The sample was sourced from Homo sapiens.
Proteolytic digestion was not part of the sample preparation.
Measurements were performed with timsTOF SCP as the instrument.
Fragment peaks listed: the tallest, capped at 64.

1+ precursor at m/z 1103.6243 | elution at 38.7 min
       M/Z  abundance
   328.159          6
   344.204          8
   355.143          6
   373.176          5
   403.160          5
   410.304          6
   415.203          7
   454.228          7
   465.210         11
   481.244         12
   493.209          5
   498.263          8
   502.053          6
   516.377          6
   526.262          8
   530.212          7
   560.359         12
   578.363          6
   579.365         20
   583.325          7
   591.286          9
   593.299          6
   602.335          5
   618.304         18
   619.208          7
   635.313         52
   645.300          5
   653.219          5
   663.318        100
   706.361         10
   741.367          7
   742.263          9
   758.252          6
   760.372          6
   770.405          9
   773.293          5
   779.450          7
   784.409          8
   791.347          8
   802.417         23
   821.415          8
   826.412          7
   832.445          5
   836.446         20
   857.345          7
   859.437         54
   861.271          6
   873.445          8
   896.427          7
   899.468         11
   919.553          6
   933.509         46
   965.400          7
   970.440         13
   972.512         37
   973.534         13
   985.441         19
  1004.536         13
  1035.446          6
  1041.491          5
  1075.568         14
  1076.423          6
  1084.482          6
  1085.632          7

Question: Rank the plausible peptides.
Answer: {"VAPEEHPVLL": "99%"}

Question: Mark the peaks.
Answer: 578.363 (y5), 836.446 (y7), 933.509 (y8), 1004.536 (y9), 526.262 (b5), 663.318 (b6), 760.372 (b7), 859.437 (b8), 972.512 (b9), 645.300 (b6-H2O), 498.263 (a5), 635.313 (a6), 1085.632 (prec-H2O), 493.209 (internal PEEH)